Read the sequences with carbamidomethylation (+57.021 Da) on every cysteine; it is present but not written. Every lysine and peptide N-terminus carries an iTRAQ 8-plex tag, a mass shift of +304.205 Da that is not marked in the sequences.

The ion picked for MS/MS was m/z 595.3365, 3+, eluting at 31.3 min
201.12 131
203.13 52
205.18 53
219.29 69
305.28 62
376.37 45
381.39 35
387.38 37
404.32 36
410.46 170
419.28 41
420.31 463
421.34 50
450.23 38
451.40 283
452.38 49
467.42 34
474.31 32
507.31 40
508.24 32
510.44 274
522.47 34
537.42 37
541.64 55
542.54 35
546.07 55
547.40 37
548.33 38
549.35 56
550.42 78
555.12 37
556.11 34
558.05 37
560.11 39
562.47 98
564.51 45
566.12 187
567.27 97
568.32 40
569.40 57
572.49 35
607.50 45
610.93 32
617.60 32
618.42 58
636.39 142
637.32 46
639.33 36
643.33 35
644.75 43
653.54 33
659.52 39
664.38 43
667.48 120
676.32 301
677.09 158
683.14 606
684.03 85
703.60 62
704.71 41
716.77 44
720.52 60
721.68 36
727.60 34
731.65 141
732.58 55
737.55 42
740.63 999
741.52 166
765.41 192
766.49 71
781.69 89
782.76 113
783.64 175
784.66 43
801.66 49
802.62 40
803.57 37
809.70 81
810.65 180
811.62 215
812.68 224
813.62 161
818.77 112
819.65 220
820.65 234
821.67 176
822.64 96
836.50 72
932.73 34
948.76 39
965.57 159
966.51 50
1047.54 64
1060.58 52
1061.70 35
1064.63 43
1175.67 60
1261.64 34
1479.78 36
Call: DSEEAEVIRK
Probability correct: 99%
Chemical formula: C62[13C]14H130N20[15N]2O26
Precursor error: -3.4 ppm
Intensity explained: 34%
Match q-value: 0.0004
From protein: Poly [ADP-ribose] polymerase 1 (Parp1, P27008)
Residues: 807-816
Observed mass: 1782.988 Da
Stretches of unproven order: none
Assigned peaks: 420.31 = b1, 421.34 = b1 13C, 451.40 = y1, 452.38 = y1 13C, 507.31 = b2, 510.44 = y6++, 566.12 = y7-H2O++, 607.50 = y2, 618.42 = b3-H2O, 636.39 = b3, 637.32 = b3 13C, 667.48 = b9++, 683.14 = y9++, 720.52 = y3, 721.68 = y3 13C, 765.41 = b4, 766.49 = b4 13C, 801.66 = y4-H2O, 819.65 = y4, 836.50 = b5, 948.76 = y5, 965.57 = b6, 966.51 = b6 13C, 1064.63 = b7

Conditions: The sample was sourced from Rattus rattus. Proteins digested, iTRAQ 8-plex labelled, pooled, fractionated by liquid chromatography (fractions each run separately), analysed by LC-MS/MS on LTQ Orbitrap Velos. Sample details: material: INS-1E insulinoma cells; strain: INS-1E. Enzyme used for proteolysis: trypsin. The spectra come from LTQ Orbitrap Velos, and fragmentation was by CID. Fragment masses are of low resolution, good to about 0.5 m/z.